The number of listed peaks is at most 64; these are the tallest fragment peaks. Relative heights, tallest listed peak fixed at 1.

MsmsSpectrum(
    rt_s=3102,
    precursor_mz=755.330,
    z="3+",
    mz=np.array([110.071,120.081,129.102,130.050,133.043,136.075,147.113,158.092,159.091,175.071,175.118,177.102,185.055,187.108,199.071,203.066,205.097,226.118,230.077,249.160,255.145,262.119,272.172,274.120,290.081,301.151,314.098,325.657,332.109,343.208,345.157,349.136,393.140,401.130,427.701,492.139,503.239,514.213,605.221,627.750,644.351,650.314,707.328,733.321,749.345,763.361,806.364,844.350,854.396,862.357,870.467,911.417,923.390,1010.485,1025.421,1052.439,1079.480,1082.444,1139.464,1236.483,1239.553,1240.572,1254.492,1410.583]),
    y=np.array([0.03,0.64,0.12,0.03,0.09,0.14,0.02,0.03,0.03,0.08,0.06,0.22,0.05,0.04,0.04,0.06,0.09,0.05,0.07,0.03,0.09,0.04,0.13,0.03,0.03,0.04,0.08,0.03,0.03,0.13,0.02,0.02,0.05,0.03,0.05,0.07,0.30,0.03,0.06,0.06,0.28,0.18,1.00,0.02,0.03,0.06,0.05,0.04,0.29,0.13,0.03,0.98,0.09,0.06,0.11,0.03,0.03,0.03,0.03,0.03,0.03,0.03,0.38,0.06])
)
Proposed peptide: DSEC[Carbamidomethyl]LKEYGGDVGFGFC[Carbamidomethyl]APR - 0.99
Calculated monoisotopic mass: 2262.9674 Da; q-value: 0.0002; Residues whose order the peaks leave open: D1-S2
Identified fragments:
707.328  y6
911.417  y8
120.081  immonium F
1254.492  b11
503.239  y4
854.396  y7
177.102  int(GF-CO)
136.075  immonium Y
272.172  y2
343.208  y3
862.357  b7
1025.421  b8
255.145  y2-NH3
133.043  immonium C(cam)
205.097  int(GF)
314.098  b3-H2O
175.071  a2
230.077  int(GGD)
492.139  b4
203.066  b2
1010.485  y9
627.750  b11 2+
1410.583  b13
175.118  y1
605.221  b5
427.701  y7 2+
185.055  b2-H2O
393.140  int(YGGD)
262.119  int(GFG)
844.350  b7-H2O
1139.464  b10
1236.483  b11-H2O
325.657  y5 2+
274.120  int(C[Carbamidomethyl]L)
332.109  b3
1082.444  b9
158.092  y1-NH3
1239.553  y12
290.081  int(EC[Carbamidomethyl])
733.321  b6

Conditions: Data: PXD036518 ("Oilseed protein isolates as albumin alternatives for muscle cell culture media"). Conditions of this sample: organism: Brassica napus; material: rapeseed protein isolate; extract: alkaline extraction, acid precipitation, soluble at pH 7.2, ultrafiltration 3 kDa. Protease used: trypsin. The measurements used Orbitrap Exploris 480 as the mass spectrometer and HCD for fragmentation.